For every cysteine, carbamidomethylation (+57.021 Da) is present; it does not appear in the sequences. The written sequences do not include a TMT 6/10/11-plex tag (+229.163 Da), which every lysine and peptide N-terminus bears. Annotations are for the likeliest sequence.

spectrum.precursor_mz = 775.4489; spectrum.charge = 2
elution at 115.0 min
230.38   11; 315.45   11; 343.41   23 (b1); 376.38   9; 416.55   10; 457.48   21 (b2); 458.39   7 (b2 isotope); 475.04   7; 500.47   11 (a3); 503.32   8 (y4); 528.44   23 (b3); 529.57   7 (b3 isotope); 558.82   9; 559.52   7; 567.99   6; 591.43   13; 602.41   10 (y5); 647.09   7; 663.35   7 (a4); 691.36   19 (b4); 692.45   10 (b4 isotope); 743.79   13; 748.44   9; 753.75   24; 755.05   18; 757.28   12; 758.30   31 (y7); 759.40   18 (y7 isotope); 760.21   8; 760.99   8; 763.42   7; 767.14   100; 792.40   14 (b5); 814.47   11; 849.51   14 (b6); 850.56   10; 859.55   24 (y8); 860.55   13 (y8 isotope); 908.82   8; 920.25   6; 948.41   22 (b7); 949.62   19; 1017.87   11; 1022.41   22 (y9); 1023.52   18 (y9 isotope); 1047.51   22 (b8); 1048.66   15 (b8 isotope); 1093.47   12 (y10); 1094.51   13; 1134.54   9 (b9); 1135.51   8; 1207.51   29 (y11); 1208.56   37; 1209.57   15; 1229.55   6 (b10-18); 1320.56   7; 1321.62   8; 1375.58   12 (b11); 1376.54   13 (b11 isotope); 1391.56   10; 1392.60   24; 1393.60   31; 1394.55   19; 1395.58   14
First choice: LNAYTGVVSLQR, 0.99
Precursor mass error: +0.4 ppm
Backbone bonds with an ion: 10 of 11
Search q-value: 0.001
From protein: Fibulin-2 (Fbln2, P37889)
Protein positions: 1172-1183
Measured neutral mass: 1548.883 Da
Order taken from the database: L10-Q11

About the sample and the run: The biological source of the sample is Mus musculus. Recorded for this sample: strain: C2C12; material: myoblast cells; treatment: APEX-galectin-1 proximity labeling; extract: streptavidin enrichment of biotinylated proteins. The proteins were cleaved with trypsin. The spectra come from Orbitrap Fusion, and fragmentation was by CID. Fragment tolerance: 0.5 m/z.